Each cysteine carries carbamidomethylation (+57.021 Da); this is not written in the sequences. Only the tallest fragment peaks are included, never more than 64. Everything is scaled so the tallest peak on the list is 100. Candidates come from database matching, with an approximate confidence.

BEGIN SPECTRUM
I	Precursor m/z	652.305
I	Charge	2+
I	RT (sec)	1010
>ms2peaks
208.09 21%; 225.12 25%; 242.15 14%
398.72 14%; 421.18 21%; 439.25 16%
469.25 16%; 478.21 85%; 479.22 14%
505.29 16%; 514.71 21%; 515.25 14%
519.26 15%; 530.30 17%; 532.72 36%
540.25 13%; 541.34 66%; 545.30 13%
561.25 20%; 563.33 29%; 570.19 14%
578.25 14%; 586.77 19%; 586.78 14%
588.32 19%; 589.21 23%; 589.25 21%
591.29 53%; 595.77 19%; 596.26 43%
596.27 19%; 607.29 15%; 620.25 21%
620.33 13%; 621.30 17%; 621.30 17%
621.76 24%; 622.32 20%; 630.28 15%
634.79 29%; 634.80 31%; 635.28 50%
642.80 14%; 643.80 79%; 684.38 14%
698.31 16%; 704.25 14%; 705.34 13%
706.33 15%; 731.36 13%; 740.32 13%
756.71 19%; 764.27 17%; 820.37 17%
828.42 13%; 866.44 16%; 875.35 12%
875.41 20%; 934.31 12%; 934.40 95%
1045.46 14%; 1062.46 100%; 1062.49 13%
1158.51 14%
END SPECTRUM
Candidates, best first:
* LQQNDNIGCNK | 99%
Chemical formula: C51H86N18O20S; Calculated mass: 1302.5986 Da; Matched intensity: 37%; Backbone bonds with an ion: 8 of 10; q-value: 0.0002; Protein: Knr4/Smi1-like domain-containing protein (NEF87_004487, A0ABY6I0U5); Observed mass: 1302.595 Da; Order not shown by the fragments: C9-K11
Matched peaks:
| m/z | ion |
|---|---|
| 1062.46 | y9 |
| 934.40 | y8 |
| 478.21 | y4 |
| 643.80 | p-NH3²⁺ |
| 591.29 | y5 |
| 225.12 | b2-NH3 |
| 421.18 | y3 |
| 586.77 | y10-H2O²⁺ |
| 596.27 | y10²⁺ M+1 |
| 595.77 | y10²⁺ |
| 820.37 | y7 |
| 242.15 | b2 |
| 1045.46 | y9-NH3 |
| 705.34 | y6 |

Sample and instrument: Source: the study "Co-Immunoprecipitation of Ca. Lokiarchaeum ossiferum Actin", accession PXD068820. This sample is of Candidatus Lokiarchaeum ossiferum origin. The study asks which proteins interact with the archaeal actin homologue (Lokiactin) in the Asgard archaeon Candidatus Lokiarchaeum ossiferum, as part of work on actin-dependent protrusion dynamics and crawling motility. Formaldehyde-crosslinked enrichment cultures were lysed, and Lokiactin complexes were immunoprecipitated with an anti-Lokiactin antibody, with IgG beads as the negative control, in replicate pull-downs. Sample conditions: material: formaldehyde-crosslinked cell lysate; treatment: IgG beads (control); extract: immunoprecipitation, on-bead digest. Cleavage enzyme: trypsin. The spectra were recorded on timsTOF HT.